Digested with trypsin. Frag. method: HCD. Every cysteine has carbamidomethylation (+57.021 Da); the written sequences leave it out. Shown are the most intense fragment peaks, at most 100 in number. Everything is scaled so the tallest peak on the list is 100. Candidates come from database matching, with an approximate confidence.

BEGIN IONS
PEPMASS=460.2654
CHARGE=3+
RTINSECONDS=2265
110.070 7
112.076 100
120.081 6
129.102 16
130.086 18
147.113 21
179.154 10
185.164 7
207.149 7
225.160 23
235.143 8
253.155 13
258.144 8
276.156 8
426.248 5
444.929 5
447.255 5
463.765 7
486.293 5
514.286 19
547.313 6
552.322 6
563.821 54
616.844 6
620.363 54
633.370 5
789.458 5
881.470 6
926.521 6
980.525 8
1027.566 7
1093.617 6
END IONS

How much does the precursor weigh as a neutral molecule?
1377.774 Da, where the mass equals 3 times (m/z − 1.00728).

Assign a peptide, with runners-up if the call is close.
(+42.01)-PLVTHRFPLEK [99%]

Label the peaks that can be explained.
  110.070 imm. H
  112.076 a1
  120.081 imm. F
  129.102 y1-H2O
  130.086 y1-NH3
  147.113 y1
  225.160 a2
  235.143 b2-H2O
  253.155 b2
  258.144 y2-H2O
  276.156 y2
  447.255 b7(2+)
  463.765 y7(2+)
  486.293 y4
  514.286 y8(2+)
  552.322 b9(2+)
  563.821 y9(2+)
  616.844 b10(2+)
  620.363 y10(2+)
  789.458 y6
  926.521 y7
  1027.566 y8